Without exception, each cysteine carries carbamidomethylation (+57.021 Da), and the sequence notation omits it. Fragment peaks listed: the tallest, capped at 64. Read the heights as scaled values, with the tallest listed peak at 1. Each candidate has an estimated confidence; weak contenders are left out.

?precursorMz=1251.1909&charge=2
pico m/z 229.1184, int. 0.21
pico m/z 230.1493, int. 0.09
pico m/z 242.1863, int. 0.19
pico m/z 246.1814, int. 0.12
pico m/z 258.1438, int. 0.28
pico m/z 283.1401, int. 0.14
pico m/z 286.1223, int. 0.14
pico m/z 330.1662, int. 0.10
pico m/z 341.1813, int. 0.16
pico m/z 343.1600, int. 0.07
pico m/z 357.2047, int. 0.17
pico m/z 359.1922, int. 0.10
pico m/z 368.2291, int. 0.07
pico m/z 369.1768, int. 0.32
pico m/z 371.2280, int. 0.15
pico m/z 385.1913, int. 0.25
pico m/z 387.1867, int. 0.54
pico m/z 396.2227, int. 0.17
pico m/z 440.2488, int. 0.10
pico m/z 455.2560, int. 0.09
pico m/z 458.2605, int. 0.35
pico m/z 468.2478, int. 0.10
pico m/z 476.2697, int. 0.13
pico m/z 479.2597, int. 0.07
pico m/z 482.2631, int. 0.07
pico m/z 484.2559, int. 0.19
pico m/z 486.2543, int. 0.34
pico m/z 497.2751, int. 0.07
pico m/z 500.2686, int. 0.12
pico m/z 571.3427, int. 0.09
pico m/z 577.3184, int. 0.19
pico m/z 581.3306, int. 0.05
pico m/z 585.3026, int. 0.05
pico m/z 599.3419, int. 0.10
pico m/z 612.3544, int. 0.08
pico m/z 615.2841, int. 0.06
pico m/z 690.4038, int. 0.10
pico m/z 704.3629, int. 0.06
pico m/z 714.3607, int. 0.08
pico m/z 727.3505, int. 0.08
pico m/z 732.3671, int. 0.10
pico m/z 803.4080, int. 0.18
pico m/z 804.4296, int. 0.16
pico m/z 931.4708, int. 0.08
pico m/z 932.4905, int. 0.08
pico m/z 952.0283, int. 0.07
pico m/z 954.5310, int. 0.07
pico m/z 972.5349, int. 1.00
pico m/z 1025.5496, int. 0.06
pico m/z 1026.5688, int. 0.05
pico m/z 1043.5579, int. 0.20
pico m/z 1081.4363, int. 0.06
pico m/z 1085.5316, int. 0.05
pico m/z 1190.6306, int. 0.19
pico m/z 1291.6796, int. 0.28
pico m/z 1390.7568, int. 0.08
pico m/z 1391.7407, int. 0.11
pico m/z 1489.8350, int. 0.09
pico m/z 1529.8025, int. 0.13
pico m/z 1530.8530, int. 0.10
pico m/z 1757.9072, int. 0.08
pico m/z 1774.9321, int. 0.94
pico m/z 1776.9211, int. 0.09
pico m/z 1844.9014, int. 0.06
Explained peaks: y2 +VK = 246.1814; y4 +TE = 476.2697; y5 +T = 577.3184; y6 +L = 690.4038; y9 +PAN = 972.5349; y10 +A = 1043.5579; y11 +F = 1190.6306; y12 +T = 1291.6796; y13 +V = 1390.7568; y14 +V = 1489.8350; y17 +PGM = 1774.9321; y18++ +K = 952.0283; b2 +VE = 229.1184; b3 +T = 330.1662; b4 +G = 387.1867; b5 +V = 486.2543; b6 +L = 599.3419; y4-H2O = 458.2605; y9-H2O = 954.5310; y10-H2O = 1025.5496; y17-NH3 = 1757.9072; b4-H2O = 369.1768; b5-H2O = 468.2478; b6-H2O = 581.3306; a4 = 359.1922; a6 = 571.3427; internal LK = 242.1863; internal TGV = 258.1438; internal PAN = 283.1401; internal PGM = 286.1223; internal TGVL = 371.2280; internal PGMV = 385.1913; internal PANL = 396.2227; internal PGMVV = 484.2559; internal PANLT = 497.2751; internal PGMVVT = 585.3026
Proposed peptide: VETGVLKPGMVVTFAPANLTTEVK
Estimated probability: 99%
PTMs: none
Monoisotopic mass: 2500.3611 Da
Precursor error: +2.5 ppm
Intensity explained: 74%
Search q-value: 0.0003
Residues the ladder does not order: V1-E2, P8-M10, P16-N18, T21-E22, V23-K24

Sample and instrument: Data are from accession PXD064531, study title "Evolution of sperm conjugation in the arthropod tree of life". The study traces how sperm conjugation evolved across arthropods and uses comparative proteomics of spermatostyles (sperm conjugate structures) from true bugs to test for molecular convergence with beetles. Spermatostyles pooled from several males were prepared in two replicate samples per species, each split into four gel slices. Experimental condition: organism: Cuerna striata; material: spermatostyles (pooled from several males); extract: SDS-PAGE gel slice, in-gel tryptic digest; fraction: gel slice 3. The digesting enzyme was trypsin. The mass spectrometer was Orbitrap Fusion Lumos.